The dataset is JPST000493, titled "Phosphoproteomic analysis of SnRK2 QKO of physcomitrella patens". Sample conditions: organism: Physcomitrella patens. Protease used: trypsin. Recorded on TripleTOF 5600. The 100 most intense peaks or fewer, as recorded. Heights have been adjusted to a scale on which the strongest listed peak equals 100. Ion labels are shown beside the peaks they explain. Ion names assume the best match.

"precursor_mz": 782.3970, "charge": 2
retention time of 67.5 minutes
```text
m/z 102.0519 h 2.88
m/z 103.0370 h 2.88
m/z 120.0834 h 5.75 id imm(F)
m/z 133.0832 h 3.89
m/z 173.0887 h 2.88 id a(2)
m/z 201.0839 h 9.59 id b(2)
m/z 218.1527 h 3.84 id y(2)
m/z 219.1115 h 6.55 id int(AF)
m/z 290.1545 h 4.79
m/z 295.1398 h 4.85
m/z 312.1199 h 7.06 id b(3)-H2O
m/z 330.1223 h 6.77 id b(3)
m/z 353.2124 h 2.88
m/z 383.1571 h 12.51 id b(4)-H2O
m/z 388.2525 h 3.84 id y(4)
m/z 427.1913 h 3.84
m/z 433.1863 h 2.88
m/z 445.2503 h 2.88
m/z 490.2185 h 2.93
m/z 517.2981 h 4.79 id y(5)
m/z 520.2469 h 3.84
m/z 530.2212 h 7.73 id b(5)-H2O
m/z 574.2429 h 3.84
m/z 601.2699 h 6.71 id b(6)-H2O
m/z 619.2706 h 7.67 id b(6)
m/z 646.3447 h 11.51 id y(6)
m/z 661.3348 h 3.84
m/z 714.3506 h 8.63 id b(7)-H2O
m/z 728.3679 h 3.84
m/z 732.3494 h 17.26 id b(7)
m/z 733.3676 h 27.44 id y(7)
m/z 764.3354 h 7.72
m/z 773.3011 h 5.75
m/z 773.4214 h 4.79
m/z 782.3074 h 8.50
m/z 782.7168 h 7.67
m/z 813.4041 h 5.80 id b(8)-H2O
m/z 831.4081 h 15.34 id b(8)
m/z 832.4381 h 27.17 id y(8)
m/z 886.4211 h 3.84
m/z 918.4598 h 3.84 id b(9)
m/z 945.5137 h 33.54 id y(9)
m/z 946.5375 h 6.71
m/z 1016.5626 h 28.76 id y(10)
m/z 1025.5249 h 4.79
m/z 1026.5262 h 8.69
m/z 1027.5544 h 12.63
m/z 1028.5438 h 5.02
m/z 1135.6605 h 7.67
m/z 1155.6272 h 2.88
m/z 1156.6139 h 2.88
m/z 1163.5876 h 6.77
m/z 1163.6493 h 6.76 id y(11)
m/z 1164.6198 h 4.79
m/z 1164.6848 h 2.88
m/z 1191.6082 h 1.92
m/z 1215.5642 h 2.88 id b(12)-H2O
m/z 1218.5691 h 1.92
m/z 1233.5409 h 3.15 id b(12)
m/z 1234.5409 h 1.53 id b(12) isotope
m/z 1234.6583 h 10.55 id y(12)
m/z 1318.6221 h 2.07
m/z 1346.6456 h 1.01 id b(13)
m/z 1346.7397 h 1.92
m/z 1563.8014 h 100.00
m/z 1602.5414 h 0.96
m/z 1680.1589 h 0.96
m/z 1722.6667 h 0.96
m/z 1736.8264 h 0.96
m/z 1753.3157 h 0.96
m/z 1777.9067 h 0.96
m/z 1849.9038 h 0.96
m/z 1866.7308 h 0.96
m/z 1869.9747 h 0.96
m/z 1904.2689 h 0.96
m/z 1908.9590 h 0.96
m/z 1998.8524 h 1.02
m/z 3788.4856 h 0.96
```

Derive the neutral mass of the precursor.
1562.779 Da. Working: subtract the proton mass 1.00728 from the m/z, then multiply by 2.

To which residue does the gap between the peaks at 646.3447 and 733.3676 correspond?
Gap 87.0229: serine (S), residue mass 87.0320.

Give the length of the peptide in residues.
Length: 15 residues.

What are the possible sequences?
EAEAFALVSEEGIAK
Est. probability: 99%
Close rivals: none found

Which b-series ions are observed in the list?
b2, b3, b6, b7, b8, b9, b12 and b13.

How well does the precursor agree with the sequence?
Calculated m/z: 782.3987; error: -2.1 ppm.